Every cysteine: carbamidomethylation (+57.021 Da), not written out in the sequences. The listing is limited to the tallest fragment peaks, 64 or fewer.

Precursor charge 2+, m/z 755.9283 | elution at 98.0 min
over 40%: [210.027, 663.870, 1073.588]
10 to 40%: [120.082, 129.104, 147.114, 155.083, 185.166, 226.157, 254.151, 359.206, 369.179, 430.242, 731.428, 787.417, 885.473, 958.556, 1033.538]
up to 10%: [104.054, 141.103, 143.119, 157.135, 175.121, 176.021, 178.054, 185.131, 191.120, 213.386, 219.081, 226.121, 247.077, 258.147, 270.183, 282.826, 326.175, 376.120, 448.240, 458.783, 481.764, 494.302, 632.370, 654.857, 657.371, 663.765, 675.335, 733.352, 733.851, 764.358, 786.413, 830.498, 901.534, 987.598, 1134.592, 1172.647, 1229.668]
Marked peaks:
147.114 y1 +K
448.240 y4 +TAE
632.370 y6 +AL
731.428 y7 +V
830.498 y8 +V
901.534 y9 +A
958.556 y10 +G
1073.588 y11 +N(deam)
1172.647 y12 +V
1229.668 y13 +G
663.870 y14^2 +P
185.131 b2 +AI
129.104 y1-H2O
258.147 y2-H2O
654.857 y14-H2O^2
157.135 a2
254.151 internal-PGV
270.183 internal-AVV
369.179 internal-PGVN(deam)
Peptide matches:
  AIPGVN(deam)GAVVALTAEK [firm, 99%]
Monoisotopic mass: 1509.8403 Da; Precursor error: +1.2 ppm; Explained intensity: 49%; Bonds covered: 11 of 15; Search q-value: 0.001

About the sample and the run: The digesting enzyme was trypsin. Source instrument: Q Exactive.